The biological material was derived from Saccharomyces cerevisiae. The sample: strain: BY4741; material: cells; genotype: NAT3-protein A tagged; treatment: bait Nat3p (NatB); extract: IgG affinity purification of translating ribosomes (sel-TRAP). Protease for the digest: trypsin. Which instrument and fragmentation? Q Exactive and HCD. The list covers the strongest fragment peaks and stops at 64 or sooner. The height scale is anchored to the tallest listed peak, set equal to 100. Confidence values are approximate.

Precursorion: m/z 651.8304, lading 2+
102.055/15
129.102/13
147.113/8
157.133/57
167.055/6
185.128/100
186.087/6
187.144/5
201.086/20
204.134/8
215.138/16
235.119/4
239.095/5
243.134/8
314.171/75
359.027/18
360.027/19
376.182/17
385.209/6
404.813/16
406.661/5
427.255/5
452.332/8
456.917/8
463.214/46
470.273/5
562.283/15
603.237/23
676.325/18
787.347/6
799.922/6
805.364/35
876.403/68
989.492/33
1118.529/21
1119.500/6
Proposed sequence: LAELAENVSGDGK
Assignment confidence: confident
Molecular formula: C54H91N15O22; Theoretical neutral mass: 1301.6463 Da; Matched intensity: 80%; Cleavages seen: 10 of 12; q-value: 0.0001; Protein match: Something about silencing protein 10 (SAS10, Q12136); Residues the ladder does not order: L1-A2, G10-D11
Interpreted peaks: 147.113 = y1, 204.134 = y2, 376.182 = y4, 463.214 = y5, 562.283 = y6, 676.325 = y7, 805.364 = y8, 876.403 = y9, 989.492 = y10, 1118.529 = y11, 185.128 = b2, 314.171 = b3, 427.255 = b4, 129.102 = y1-H2O, 157.133 = a2, 201.086 = int AE, 215.138 = int EL-CO, 243.134 = int EL, 385.209 = int AELA, 102.055 = imm(E)